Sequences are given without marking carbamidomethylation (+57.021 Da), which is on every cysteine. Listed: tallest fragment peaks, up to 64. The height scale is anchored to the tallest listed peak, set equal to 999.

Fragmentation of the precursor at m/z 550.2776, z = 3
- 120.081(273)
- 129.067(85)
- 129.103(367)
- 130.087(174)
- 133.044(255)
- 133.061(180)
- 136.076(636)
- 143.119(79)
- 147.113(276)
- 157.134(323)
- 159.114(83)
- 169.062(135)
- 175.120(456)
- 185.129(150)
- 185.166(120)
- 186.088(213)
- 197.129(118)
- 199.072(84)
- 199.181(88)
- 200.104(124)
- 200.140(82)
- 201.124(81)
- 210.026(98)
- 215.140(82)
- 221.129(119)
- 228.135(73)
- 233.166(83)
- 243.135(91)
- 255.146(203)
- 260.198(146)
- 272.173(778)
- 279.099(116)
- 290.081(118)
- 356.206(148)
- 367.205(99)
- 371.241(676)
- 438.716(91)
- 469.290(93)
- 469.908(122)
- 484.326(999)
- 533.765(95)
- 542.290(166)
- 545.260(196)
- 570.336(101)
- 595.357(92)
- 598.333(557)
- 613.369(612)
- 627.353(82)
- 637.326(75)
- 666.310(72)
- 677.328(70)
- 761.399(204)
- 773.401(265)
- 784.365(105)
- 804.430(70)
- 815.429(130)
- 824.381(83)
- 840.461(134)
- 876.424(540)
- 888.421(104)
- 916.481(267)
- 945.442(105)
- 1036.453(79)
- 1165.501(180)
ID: AQRIEYDCELVPR
P(correct): 0.99
Alternative assignments: none
PTMs: only the fixed ones
Molecular formula: C70H113N21O23S
Error: +4.3 ppm
Explained intensity: 60%
Taxon: Homo sapiens
Observed mass: 1647.811 Da
Stretches of unproven order: A1-Q2
Ion assignments: Imm-C(cam) = 133.04; Imm-Y = 136.08; y1 = 175.12; internal VP = 197.13; b2 = 200.10; internal IE-28 = 215.14; internal IE = 243.14; y2-17 = 255.15; y2 = 272.17; internal YD = 279.10; internal CE = 290.08; b3 = 356.21; y3 = 371.24; b7(2+) = 438.72; b4 = 469.29; y4 = 484.33; a5 = 570.34; y5-18 = 595.36; b5 = 598.33; y5 = 613.37; b6 = 761.40; y6 = 773.40; b7 = 876.42; y7 = 888.42; b8 = 1036.45; b9 = 1165.50

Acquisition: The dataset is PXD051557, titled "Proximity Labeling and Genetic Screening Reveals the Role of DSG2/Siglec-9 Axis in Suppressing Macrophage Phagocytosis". The sample was prepared from Homo sapiens. Recorded for this sample: strain: A375 melanoma cell line; material: cells; extract: streptavidin enrichment of biotinylated proteins. Proteins were digested with trypsin. Acquired on Q Exactive with HCD.